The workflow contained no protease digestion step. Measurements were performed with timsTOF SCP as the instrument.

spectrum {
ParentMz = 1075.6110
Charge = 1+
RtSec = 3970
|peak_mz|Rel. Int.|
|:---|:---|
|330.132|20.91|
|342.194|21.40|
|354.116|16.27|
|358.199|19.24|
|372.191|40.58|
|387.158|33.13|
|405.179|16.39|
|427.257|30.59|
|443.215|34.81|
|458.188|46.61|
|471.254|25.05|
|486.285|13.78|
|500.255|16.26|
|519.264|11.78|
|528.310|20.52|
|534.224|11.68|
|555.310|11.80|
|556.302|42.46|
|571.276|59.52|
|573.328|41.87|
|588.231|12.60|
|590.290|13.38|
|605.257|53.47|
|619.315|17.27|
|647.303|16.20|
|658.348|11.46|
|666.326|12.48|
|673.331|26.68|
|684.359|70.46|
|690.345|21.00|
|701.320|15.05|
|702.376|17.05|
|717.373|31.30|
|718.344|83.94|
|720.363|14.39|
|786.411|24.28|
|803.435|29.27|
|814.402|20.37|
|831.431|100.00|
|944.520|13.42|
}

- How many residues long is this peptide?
  Residues: 9.

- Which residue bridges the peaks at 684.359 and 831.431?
  The spacing of 147.072 matches phenylalanine (F), whose residue mass is 147.068.

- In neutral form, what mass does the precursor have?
  (m/z − 1.00728) × 1 = 1074.604 Da.

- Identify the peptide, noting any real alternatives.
  1) ILAEEQFIL (confident, 99%)

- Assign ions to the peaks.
  427.257: b_4; 556.302: b_5; 684.359: b_6; 831.431: b_7; 944.520: b_8; 814.402: b_7-NH3; 528.310: a_5; 803.435: a_7; 330.132: int(AEE); 387.158: int(EEQ); 405.179: int(EQF); 443.215: int(LAEE); 458.188: int(AEEQ); 534.224: int(EEQF)